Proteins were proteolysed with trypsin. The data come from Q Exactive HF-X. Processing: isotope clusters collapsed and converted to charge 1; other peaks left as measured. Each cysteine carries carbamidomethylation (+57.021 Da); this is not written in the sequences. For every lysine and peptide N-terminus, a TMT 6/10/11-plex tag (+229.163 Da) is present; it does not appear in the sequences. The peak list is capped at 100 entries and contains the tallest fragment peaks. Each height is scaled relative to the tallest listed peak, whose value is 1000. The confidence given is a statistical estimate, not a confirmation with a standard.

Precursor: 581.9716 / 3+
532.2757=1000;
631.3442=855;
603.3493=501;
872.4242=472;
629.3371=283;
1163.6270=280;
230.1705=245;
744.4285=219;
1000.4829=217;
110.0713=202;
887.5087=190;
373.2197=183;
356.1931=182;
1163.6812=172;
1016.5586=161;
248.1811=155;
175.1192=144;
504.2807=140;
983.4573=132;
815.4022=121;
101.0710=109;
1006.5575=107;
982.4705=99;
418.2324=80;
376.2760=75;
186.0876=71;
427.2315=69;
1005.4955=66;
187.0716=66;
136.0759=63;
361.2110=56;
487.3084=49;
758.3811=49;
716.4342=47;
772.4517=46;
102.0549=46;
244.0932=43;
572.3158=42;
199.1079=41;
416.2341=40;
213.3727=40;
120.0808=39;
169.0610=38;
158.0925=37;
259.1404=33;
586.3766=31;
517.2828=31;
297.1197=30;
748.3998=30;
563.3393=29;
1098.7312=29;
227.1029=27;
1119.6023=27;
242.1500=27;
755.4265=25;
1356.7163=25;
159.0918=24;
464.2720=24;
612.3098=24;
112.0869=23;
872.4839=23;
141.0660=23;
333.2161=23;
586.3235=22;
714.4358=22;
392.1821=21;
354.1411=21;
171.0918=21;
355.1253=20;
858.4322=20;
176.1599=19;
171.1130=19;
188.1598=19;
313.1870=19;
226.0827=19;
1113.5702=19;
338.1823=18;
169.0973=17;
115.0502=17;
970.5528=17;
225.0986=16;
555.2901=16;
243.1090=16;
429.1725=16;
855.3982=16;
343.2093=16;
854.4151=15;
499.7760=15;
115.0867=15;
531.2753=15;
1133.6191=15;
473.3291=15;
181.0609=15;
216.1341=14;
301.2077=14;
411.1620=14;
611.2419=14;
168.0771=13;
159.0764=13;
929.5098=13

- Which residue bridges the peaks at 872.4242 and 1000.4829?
  Measured gap 128.0587 versus residue mass 128.0586: a match to glutamine (Q).

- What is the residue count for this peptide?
  15 amino acid residues.

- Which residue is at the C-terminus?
  Arginine, i.e. R.

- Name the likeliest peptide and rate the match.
  MGNVLQGGEGQAPTR
Certainty: 0.99
Lower-ranked matches: none in contention

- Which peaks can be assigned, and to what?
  {"175.1192": "y1", "373.2197": "y3", "572.3158": "y5", "629.3371": "y6", "758.3811": "y7", "815.4022": "y8", "872.4242": "y9", "1000.4829": "y10", "1113.5702": "y11", "361.2110": "b1", "418.2324": "b2", "532.2757": "b3", "631.3442": "b4", "744.4285": "b5", "872.4839": "b6", "929.5098": "b7", "158.0925": "y1-NH3", "259.1404": "y2-NH3", "356.1931": "y3-NH3", "427.2315": "y4-NH3", "555.2901": "y5-NH3", "612.3098": "y6-NH3", "854.4151": "y9-H2O", "855.3982": "y9-NH3", "982.4705": "y10-H2O", "983.4573": "y10-NH3", "333.2161": "a1", "504.2807": "a3", "603.3493": "a4", "716.4342": "a5", "115.0502": "int(GG)", "159.0764": "int(GE-CO)", "169.0610": "int(GE-H2O)", "169.0973": "int(AP)", "171.1130": "int(PT-CO)", "186.0876": "int(QG)", "187.0716": "int(GE)", "199.1079": "int(PT)", "226.0827": "int(GGE-H2O)", "242.1500": "int(LQ)", "243.1090": "int(QGG)", "244.0932": "int(GGE)", "101.0710": "imm. Q", "102.0549": "imm. E", "112.0869": "imm. R-NH3", "230.1705": "intact tag"}